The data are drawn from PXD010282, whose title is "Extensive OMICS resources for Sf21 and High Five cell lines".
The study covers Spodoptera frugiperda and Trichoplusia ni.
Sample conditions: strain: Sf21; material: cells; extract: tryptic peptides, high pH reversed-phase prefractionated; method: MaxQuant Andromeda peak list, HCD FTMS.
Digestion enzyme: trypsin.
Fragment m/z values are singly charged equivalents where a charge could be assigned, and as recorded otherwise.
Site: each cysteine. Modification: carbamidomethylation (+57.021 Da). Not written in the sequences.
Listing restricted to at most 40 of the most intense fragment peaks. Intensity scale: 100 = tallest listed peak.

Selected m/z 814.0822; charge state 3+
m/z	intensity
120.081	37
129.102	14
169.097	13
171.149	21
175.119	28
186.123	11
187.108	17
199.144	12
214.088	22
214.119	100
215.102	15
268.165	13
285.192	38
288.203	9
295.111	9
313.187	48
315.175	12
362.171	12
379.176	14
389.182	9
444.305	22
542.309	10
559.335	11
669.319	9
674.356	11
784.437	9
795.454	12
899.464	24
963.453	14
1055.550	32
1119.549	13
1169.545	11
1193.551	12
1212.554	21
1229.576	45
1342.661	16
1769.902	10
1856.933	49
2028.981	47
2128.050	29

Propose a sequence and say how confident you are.
  GGVVVGDSGGLTVLPVEDDDDRLR [secure]

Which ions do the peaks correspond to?
internal VV-CO (171.149); y1+ (175.119); a3+ (186.123); internal VV (199.144); b3+ (214.119); a4+ (285.192); y2+ (288.203); b4+ (313.187); y3+ (444.305); y4-NH3+ (542.309); y4+ (559.335); y5+ (674.356); y10-NH3+ (1212.554); y10+ (1229.576); y11+ (1342.661); y16+ (1769.902); y17+ (1856.933); y19+ (2028.981); y20+ (2128.050)

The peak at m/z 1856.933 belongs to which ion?
The ion y17+ accounts for m/z 1856.933: the last 17 residues (SGGLTVLPVEDDDDRLR), charge 1+.